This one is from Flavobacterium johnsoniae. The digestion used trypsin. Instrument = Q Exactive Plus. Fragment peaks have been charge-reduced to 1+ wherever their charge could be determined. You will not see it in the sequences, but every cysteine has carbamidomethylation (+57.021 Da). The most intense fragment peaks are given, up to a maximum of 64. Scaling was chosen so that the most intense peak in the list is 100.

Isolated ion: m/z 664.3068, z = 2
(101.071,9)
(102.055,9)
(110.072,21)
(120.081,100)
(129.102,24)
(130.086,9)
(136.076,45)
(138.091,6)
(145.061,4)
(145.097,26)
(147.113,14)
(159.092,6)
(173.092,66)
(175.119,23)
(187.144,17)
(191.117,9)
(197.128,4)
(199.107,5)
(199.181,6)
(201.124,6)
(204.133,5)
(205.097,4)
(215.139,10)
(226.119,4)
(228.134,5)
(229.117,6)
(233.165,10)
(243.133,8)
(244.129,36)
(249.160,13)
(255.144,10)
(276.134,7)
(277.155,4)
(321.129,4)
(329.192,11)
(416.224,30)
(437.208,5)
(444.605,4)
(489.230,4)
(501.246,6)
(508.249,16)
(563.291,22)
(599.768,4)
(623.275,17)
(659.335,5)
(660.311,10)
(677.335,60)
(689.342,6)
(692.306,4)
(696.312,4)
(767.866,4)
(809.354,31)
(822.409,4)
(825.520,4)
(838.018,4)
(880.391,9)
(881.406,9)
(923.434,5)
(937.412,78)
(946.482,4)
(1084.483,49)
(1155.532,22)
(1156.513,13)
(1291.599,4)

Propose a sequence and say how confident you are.
* TAAFGAWDAFDR 0.99

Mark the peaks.
imm(F) 120.08
a2 145.10
imm(W) 159.09
b2 173.09
y1 175.12
int(FG) 205.10
b3-H2O 226.12
b3 244.13
int(AFG) 276.13
y3 437.21
b6-H2O 501.25
y4 508.25
y5 623.28
y6 809.35
y7 880.39
y8 937.41
y9 1084.48
y10 1155.53

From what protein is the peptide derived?
Metalloenzyme superfamily protein (SAMN05444388_10637, A0A1M5PSH9), residues 151 to 162.